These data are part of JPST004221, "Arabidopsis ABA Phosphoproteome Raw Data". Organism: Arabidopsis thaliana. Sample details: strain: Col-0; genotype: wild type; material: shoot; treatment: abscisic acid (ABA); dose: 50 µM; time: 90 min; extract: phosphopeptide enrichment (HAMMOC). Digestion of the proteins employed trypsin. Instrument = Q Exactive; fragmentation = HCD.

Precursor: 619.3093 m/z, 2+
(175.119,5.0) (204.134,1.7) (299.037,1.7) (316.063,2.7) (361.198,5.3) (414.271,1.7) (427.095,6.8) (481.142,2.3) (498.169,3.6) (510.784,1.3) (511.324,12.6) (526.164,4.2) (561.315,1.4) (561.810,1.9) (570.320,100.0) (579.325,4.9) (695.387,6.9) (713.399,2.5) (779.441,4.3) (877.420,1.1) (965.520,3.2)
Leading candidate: FGRPPS(ph)LIDR
Confidence: 0.60
Precursor neutral mass: 1236.604 Da
Peak assignments: 175.119 y1+, 361.198 b3+, 570.320 precursor-H3PO4++, 779.441 y7-H3PO4+, 877.420 y7+, 965.520 b9-H3PO4+